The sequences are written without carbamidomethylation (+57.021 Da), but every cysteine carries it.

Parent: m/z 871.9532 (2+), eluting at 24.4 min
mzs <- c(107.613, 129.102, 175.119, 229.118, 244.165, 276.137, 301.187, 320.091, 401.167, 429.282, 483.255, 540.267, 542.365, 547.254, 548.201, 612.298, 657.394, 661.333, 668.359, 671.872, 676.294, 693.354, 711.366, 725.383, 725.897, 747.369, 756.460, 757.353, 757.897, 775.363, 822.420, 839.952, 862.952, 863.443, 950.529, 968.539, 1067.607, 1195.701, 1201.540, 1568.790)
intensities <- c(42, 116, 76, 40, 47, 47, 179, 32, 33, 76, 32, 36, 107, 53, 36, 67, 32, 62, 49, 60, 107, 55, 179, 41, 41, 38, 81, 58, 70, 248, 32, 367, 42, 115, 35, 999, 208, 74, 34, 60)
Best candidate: VEGDM[Oxidation]KVPDVDIKGPK
ID confidence: secure
Elemental formula: C75H127N19O26S; Calculated monoisotopic mass: 1741.8920 Da; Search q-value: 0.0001; Order taken from the database: G3-D4, P8-D9, P15-K16
Fragment ions:
| m/z | ion |
|---|---|
| 244.165 | y2 |
| 301.187 | y3 |
| 429.282 | y4 |
| 542.365 | y5 |
| 657.394 | y6 |
| 756.460 | y7 |
| 968.539 | y9 |
| 1067.607 | y10 |
| 1195.701 | y11 |
| 671.872 | y12 2+ |
| 757.897 | y14 2+ |
| 822.420 | y15 2+ |
| 229.118 | b2 |
| 401.167 | b4 |
| 548.201 | b5 |
| 676.294 | b6 |
| 775.363 | b7 |
| 1201.540 | b11 |
| 129.102 | y1-H2O |
| 950.529 | y9-H2O |
| 725.897 | y14-CH4SO 2+ |
| 612.298 | b6-CH4SO |
| 711.366 | b7-CH4SO |
| 757.353 | b7-H2O |
| 747.369 | a7 |
| 839.952 | precursor-CH4SO 2+ |
| 862.952 | precursor-H2O 2+ |
| 863.443 | precursor-NH3 2+ |
| 276.137 | M[Oxidation]K internal |
| 320.091 | GDM[Oxidation] internal |
| 540.267 | PDVDI internal |
| 668.359 | PDVDIK internal |

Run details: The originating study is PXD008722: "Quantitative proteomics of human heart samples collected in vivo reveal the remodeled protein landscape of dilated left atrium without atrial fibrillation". Sample: Homo sapiens. Experimental condition: material: right atrium biopsy; clinical group: mitral valve regurgitation; fraction: 10. enzyme=trypsin. The fragmentation method was HCD, and the measurements were made on Q Exactive.